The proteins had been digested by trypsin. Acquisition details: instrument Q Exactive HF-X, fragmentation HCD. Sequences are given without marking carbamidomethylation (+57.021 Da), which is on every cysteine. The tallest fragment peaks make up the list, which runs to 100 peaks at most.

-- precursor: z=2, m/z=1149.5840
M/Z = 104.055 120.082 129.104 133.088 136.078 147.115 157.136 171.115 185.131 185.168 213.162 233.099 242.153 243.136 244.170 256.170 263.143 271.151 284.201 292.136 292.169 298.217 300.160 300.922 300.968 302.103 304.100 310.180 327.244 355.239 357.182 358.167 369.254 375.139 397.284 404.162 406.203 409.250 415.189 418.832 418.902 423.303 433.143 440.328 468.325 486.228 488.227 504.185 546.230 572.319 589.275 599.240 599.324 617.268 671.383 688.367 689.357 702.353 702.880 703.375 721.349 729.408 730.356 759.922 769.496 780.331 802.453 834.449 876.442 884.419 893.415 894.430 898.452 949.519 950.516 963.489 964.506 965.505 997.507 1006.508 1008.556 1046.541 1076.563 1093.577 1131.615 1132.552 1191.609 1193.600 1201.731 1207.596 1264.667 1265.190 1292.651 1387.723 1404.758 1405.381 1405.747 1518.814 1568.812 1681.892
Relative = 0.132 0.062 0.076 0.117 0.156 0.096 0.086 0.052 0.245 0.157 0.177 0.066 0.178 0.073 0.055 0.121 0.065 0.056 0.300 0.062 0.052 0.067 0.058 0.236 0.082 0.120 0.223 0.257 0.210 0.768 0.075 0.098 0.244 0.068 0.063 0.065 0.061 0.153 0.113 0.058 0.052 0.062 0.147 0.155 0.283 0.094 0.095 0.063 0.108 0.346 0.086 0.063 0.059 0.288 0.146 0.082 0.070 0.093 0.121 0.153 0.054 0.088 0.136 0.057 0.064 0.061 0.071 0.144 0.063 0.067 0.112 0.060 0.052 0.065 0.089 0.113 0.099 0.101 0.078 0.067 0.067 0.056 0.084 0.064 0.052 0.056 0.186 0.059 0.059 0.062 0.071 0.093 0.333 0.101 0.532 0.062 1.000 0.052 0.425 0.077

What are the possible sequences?
LAMGDEIYLTDLEYVYVYK
Estimated confidence: 99%

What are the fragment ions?
- y1, 147.115
- y2, 310.180
- y3, 409.250
- y4, 572.319
- y5, 671.383
- y6, 834.449
- y7, 963.489
- y8, 1076.563
- y9, 1191.609
- y10, 1292.651
- y11, 1405.747
- y11(2+), 703.375
- y12, 1568.812
- y13, 1681.892
- b2, 185.131
- b5, 488.227
- b6, 617.268
- b7, 730.356
- b8, 893.415
- b9, 1006.508
- y1-H2O, 129.104
- y2-H2O, 292.169
- y11-H2O, 1387.723
- a2, 157.136
- a6, 589.275
- a7, 702.353
- internal GDE, 302.103
- internal MGD, 304.100
- internal DEI, 358.167
- internal AMGD, 375.139
- internal EIY, 406.203
- internal GDEI, 415.189
- internal MGDE, 433.143
- imm(M), 104.055
- imm(Y), 136.078

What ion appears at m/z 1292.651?
The identity of the m/z 1292.651 peak is y10: the last 10 residues (TDLEYVYVYK), charge 1+.

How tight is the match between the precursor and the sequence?
The calculated m/z comes out at 1149.5661, for an error of +15.5 ppm.

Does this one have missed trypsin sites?
No.